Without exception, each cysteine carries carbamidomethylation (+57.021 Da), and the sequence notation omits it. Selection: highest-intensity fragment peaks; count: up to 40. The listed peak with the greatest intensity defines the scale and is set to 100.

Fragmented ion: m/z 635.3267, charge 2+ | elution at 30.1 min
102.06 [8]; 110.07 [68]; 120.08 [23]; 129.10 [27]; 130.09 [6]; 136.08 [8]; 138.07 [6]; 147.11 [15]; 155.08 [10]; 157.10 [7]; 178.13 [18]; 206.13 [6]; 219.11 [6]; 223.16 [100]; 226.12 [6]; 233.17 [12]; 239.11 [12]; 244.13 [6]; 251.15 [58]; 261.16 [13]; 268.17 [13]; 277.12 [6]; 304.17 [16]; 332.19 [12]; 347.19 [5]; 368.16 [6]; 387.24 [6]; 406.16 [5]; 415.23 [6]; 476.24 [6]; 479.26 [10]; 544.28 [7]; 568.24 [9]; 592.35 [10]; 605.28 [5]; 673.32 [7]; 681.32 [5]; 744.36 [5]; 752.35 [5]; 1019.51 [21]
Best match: HLPGLFEEAEK
Reliability: almost certain
Modifications: none
Calculated monoisotopic mass: 1268.6401 Da
Error: -1.0 ppm
Explained intensity: 69%
Bond coverage: 6 of 10
Neutral mass: 1268.639 Da
Order taken from the database: H1-L2, P3-L5, A9-E10
Labelled peaks:
mz,ion
147.11,y1 +K
347.19,y3 +AE
476.24,y4 +E
605.28,y5 +E
752.35,y6 +F
1019.51,y9 +PGL
251.15,b2 +HL
129.10,y1-H2O
130.09,y1-NH3
223.16,a2
155.08,internal-PG
268.17,internal-LPG
277.12,internal-FE
406.16,internal-FEE
415.23,internal-PGLF
544.28,internal-PGLFE
673.32,internal-PGLFEE
102.06,Imm-E
110.07,Imm-H
120.08,Imm-F

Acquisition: The sample derives from Homo sapiens. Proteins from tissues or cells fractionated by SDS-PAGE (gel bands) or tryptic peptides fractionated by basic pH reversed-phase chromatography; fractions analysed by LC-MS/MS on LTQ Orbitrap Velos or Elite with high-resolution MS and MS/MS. Experimental condition: clinical group: histologically normal; time: adult; material: monocytes; extract: basic reversed-phase peptide fractionation; method: basic reversed-phase fractionation, LTQ Orbitrap Velos; fraction: 09. The peptide ions were fragmented by HCD.